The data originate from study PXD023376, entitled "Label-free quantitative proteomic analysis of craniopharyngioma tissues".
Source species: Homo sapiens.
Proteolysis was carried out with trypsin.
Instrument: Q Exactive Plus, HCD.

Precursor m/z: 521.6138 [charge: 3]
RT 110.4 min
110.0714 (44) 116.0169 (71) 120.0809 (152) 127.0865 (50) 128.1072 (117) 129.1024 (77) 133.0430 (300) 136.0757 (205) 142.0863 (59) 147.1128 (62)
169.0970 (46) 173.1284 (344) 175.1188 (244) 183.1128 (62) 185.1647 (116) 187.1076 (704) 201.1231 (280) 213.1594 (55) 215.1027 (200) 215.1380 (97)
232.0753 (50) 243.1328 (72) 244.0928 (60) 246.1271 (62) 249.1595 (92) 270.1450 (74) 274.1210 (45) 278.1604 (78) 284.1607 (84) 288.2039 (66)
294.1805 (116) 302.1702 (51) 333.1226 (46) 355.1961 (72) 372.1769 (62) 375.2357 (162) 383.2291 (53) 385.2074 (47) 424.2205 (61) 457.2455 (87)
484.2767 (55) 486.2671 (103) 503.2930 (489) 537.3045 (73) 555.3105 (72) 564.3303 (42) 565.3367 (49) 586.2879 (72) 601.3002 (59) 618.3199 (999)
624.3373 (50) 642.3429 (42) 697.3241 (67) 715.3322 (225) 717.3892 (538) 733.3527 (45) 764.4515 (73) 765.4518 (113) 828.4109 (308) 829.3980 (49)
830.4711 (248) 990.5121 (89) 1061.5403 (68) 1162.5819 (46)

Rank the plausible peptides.
VTSLTAC[Carbamidomethyl]LVDQSLR (prob. 0.99)

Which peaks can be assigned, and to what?
y1 175.12 | y2 288.20 | y3 375.24 | y4 503.29 | y5 618.32 | y6 717.39 | y7 830.47 | y8 990.51 | y9 1061.54 | y10 1162.58 | b2 201.12 | b7 733.35 | y4-NH3 486.27 | b2-H2O 183.11 | b3-H2O 270.15 | b4-H2O 383.23 | b5-H2O 484.28 | b6-H2O 555.31 | a2 173.13 | internal-LV-CO 185.16 | internal-VD-CO 187.11 | internal-LV 213.16 | internal-VD 215.10 | internal-LT 215.14 | internal-AC[Carbamidomethyl] 232.08 | internal-DQ 244.09 | internal-C[Carbamidomethyl]L-CO 246.13 | internal-C[Carbamidomethyl]L 274.12 | internal-TSL-H2O 284.16 | internal-TSL 302.17 | internal-TAC[Carbamidomethyl] 333.12 | imm C(cam) 133.04

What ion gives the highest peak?
You are looking at y5 at m/z 618.3199, which corresponds to the last 5 residues (DQSLR), charge 1+.

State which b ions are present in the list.
b2 and b7.

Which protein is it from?
Thy-1 membrane glycoprotein (THY1, P04216), residues 22 to 35.